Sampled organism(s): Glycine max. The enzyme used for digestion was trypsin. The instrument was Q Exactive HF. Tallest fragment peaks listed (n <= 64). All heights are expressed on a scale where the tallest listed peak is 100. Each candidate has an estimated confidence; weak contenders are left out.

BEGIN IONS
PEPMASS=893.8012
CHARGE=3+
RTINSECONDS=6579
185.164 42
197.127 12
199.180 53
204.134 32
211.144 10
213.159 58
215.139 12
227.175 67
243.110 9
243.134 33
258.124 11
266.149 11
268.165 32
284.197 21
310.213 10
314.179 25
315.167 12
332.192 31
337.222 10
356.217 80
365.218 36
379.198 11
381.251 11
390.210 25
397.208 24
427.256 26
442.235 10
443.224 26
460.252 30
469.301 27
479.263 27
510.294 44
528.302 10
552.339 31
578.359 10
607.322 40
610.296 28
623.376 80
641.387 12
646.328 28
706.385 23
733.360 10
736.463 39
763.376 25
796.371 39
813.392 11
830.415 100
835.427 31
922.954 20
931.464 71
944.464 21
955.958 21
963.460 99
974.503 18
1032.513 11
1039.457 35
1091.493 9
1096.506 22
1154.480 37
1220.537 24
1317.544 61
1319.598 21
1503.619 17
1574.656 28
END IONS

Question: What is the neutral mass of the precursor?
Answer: 2678.382 Da, obtained as 3 × (m/z − 1.00728).

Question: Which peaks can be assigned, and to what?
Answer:
ion	m/z
y2 +GK	204.134
y3 +Q	332.192
y4 +Q	460.252
y5 +W	646.328
y6 +S	733.360
y7 +P	830.415
y8 +N	944.464
y9 +M(+15.99)	1091.493
y10 +E	1220.537
y11 +V	1319.598
y17^2	963.460
b2 +LL	227.175
b3 +E	356.217
b4 +I	469.301
b6 +AT	641.387
y3-H2O	314.179
y3-NH3	315.167
y4-NH3	443.224
y7-NH3	813.392
y17-CH4SO^2	931.464
b6-H2O	623.376
b7-H2O	736.463
a2	199.180
TI-H2O internal	197.127
IP internal	211.144
TI internal	215.139
NQ internal	243.110
LE internal	243.134
PPA internal	266.149
PAV internal	268.165
PPAV internal	365.218
LEIA internal	427.256
PPAVN internal	479.263
PPAVNQ internal	607.322

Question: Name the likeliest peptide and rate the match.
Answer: LLEIATIPPAVNQVEM(+15.99)NPSWQQGK
Conf.: 99%

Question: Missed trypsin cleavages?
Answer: None present.

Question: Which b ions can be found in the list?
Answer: b2, b3, b4 and b6.